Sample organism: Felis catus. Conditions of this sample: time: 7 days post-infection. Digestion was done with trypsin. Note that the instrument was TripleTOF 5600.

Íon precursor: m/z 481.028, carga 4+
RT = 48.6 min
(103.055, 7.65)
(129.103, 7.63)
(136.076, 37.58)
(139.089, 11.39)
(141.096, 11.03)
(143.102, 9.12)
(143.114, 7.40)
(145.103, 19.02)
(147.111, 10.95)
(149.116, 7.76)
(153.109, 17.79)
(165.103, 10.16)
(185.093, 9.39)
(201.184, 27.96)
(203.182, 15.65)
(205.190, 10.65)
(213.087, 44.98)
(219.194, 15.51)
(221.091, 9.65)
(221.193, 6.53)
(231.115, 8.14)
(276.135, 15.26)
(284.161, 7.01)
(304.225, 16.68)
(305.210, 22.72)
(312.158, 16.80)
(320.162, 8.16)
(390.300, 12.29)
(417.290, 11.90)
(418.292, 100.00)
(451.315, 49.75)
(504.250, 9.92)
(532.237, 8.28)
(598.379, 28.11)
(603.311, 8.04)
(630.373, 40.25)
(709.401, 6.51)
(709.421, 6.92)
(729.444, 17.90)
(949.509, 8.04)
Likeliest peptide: [iTRAQ8plex]-LPDVYGVFQFK[iTRAQ8plex], probability 99%
Modifications: an iTRAQ 8-plex tag on the N-terminus and an iTRAQ 8-plex tag on K11 | Chemical formula: C79[13C]14H141N19[15N]2O22 | Matched intensity: 55% | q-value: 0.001 | Organism: Felis catus | Neutral mass: 1920.083 Da
Peaks accounted for: 136.076 immonium Y, 213.087 internal-PD, 221.091 internal-YG, 305.210 whole tag, 390.300 a1, 418.292 b1, 451.315 y1, 532.237 internal-PDVYG, 598.379 y2, 630.373 b3, 709.421 y3-NH3, 729.444 b4, 949.509 b6